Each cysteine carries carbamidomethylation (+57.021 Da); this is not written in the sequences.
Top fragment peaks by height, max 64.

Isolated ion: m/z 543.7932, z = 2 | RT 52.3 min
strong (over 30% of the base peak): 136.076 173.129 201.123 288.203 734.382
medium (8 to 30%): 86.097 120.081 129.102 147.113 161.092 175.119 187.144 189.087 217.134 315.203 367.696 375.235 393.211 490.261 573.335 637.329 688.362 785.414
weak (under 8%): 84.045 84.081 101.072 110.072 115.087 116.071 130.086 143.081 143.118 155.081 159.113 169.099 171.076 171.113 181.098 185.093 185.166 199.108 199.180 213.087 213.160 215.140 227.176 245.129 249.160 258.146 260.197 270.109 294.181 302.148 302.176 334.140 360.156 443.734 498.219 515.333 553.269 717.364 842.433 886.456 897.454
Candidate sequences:
#1 TVTPDGIDLR (very high)
Mods: none | Elemental formula: C46H79N13O17 | Precursor error: +0.1 ppm | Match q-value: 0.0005 | Measured neutral mass: 1085.572 Da | Order not shown by the fragments: T1-V2, G6-D8
Interpreted peaks:
* 175.119 = y1
* 288.203 = y2
* 573.335 = y5
* 688.362 = y6
* 785.414 = y7
* 393.211 = y7^2+
* 886.456 = y8
* 443.734 = y8^2+
* 201.123 = b2
* 173.129 = a2
* 270.109 = int PDG
* 498.219 = int PDGID
* 86.097 = immonium L/I

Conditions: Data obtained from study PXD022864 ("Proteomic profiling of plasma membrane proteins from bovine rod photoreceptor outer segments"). Species listed for the study: Bos taurus and Mus musculus. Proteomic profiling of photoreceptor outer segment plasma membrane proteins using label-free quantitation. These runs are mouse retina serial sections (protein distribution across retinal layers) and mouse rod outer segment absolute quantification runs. The sample: material: retina serial section; section number: 3. For digestion, trypsin was used. Run on Q Exactive HF, fragmented with HCD.